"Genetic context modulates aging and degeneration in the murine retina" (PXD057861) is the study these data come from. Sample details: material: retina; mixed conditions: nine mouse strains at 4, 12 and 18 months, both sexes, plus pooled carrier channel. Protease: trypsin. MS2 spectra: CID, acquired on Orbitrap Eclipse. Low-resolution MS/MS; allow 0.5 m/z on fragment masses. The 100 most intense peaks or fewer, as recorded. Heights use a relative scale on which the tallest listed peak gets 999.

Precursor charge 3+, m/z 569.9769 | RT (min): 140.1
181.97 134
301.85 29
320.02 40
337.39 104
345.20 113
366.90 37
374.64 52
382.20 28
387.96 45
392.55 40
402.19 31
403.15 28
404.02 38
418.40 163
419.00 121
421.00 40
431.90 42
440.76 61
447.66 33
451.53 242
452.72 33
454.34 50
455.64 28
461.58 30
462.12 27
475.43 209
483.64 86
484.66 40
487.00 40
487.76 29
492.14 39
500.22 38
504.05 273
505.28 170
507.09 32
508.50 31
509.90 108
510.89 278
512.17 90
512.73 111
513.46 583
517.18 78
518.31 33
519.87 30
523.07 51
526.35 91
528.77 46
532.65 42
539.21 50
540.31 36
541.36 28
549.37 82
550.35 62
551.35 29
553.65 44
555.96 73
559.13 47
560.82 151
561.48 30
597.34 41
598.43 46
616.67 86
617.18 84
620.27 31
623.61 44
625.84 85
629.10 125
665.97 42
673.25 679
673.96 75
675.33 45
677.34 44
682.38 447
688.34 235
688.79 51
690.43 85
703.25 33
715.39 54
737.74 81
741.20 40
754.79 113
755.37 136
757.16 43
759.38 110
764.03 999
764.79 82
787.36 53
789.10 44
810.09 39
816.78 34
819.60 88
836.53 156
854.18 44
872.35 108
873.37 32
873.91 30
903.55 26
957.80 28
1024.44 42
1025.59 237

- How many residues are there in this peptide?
  Residue count: 12.

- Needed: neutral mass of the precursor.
  1706.909 Da, from (m/z − 1.00728) × 3.

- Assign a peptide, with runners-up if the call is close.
  [TMTpro]-SIPAYLAETLYY (confidence 0.99)

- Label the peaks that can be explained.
  b11++ at 764.03; b4 or b10-H2O++ at 673.25; b10++ at 682.38; b7++ at 510.89; y5 at 688.34; b6++ at 475.43; b5 at 836.53; y1 at 181.97; y2 at 345.20; y6 at 759.38; y7 at 872.35; b4++ at 337.39; b9++ at 625.84; y7 isotope at 873.37

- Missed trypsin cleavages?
  Zero missed sites.